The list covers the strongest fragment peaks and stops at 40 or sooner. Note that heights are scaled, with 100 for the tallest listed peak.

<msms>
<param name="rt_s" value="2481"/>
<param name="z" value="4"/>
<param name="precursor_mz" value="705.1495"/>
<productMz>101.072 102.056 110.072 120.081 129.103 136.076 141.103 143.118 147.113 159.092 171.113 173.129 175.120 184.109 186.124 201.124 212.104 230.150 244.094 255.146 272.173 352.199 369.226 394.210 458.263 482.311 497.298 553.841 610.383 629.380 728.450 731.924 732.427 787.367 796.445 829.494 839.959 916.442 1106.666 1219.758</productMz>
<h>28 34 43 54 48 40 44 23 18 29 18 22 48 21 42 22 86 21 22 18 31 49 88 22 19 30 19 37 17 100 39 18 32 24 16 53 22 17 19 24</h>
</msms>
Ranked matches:
  (+57.02)-KVEVRPQVLIQDESPNVTVFIPPR, probability 55%
  K(+57.02)VEVRPQVLIQDESPNVTVFIPPR, probability 15%
  KVE(+57.02)VRPQVLIQDESPNVTVFIPPR, probability 10%
  none of these, probability 20%
The doubt is over which residue is modified.
Fragment annotation under the best match: 175.120 -> y_1, 272.173 -> y_2, 369.226 -> y_3, 482.311 -> y_4, 629.380 -> y_5, 728.450 -> y_6, 829.494 -> y_7, 186.124 -> b_1, 497.298 -> b_8^2, 1106.666 -> b_9, 553.841 -> b_9^2, 1219.758 -> b_10, 610.383 -> b_10^2, 731.924 -> b_12^2, 796.445 -> b_13^2, 839.959 -> b_14^2, 255.146 -> y_2-NH3, 352.199 -> y_3-NH3, 173.129 -> int VT-CO, 184.109 -> int PN-CO, 201.124 -> int VT, 212.104 -> int PN, 244.094 -> int QD, 101.072 -> Imm-Q, 102.056 -> Imm-E, 120.081 -> Imm-F

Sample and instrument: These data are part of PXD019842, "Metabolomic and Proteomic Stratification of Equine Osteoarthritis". The sample under study is from Equus caballus. Sample details: material: synovial fluid; extract: native (no depletion). Protein cleavage by trypsin. Mass spectrometer used: Q Exactive.